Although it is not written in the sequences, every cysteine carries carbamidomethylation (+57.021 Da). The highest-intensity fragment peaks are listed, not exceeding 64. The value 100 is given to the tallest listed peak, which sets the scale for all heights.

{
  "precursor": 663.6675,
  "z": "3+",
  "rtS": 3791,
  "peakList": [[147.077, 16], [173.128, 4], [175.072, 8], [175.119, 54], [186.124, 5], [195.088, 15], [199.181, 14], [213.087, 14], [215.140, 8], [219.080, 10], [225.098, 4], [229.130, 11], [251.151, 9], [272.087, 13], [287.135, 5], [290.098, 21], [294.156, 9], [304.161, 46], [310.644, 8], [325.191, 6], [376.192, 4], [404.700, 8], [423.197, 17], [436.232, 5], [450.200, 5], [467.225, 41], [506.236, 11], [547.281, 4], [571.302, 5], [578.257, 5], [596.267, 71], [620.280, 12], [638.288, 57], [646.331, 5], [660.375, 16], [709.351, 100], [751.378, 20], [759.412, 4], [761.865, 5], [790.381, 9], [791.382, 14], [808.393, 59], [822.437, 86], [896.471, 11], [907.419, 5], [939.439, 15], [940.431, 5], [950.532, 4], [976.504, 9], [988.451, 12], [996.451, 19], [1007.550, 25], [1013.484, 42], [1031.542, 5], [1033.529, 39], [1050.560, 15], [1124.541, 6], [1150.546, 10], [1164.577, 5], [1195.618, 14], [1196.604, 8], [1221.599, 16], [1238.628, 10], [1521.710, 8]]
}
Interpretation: HGVETNLGMGK[Carbamyl]LIEYER
Certainty: highly likely
Alternatives: none
Modified residues: carbamylation on K11 | Chemical formula: C85H137N25O28S | Theoretical neutral mass: 1987.9786 Da | Precursor error: +1.1 ppm | Share of listed intensity explained: 69% | Protein match: Malate dehydrogenase (DPMN_015917, A0A9D4S426) | Location: 297-313 | Protein's organism: Dreissena polymorpha
Fragment annotation: 175.119 = y1, 304.161 = y2, 467.225 = y3, 596.267 = y4, 709.351 = y5, 822.437 = y6, 1050.560 = y8, 1238.628 = y10, 195.088 = b2, 294.156 = b3, 423.197 = b4, 638.288 = b6, 751.378 = b7, 376.192 = b7(2+), 808.393 = b8, 404.700 = b8(2+), 939.439 = b9, 996.451 = b10, 287.135 = y2-17, 450.200 = y3-17, 578.257 = y4-18, 976.504 = y7-17, 1033.529 = y8-17, 1164.577 = y9-17, 1221.599 = y10-17, 506.236 = b5-18, 620.280 = b6-18, 310.644 = b6-18(2+), 790.381 = b8-18, 229.130 = GK[Carbamyl] internal

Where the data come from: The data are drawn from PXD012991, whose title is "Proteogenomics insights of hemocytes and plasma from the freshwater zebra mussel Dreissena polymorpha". Sample source (organism): Dreissena polymorpha. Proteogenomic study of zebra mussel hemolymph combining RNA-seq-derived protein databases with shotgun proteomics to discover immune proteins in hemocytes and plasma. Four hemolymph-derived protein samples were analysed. Digest: trypsin. Data acquired on Q Exactive.